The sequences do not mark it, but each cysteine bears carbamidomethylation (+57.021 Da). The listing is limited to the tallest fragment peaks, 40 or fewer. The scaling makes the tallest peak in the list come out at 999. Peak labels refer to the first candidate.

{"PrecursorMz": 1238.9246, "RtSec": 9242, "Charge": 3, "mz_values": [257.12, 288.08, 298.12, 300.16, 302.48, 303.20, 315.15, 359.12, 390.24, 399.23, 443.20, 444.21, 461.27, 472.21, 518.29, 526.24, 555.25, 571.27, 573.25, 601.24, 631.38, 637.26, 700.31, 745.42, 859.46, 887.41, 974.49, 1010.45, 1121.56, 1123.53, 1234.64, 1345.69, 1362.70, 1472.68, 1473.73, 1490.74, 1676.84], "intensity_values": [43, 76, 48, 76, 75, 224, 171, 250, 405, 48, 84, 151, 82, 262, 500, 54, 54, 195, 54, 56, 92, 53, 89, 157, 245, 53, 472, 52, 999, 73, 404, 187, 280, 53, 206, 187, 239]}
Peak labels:
y3+ 303.20
y4+ 390.24
y5+ 461.27
y6+ 518.29
y7+ 631.38
y8+ 745.42
y9+ 859.46
y10+ 974.49
y11+ 1121.56
y12+ 1234.64
y13+ 1362.70
y14+ 1490.74
y15+ 1676.84
b3+ 288.08
b4+ 359.12
b5+ 472.21
b6+ 571.27
b7+ 700.31
b9+ 1010.45
y14-NH3+ 1473.73
a5+ 444.21
internal-QQ 257.12
internal-DAL 300.16
internal-WQ 315.15
internal-DALV 399.23
internal-WQQ 443.20
What it could be: {"GDDALVEYFNTQLTDGGEIWQQIFDNNLGASGVK": "99%"}
Formula: C164H244N42O57; Share of listed intensity explained: 89%; Cleavages seen: 19 of 33; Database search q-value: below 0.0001; Order not fixed by the main ion series: G1-D3, Y8-F9, N10-I19, G32-K34

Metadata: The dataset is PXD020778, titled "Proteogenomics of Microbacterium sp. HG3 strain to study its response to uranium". This sample is of Microbacterium sp. origin. Experimental condition: strain: HG3. Enzymatic digestion was performed using trypsin. Measurements were performed with Q Exactive HF as the instrument.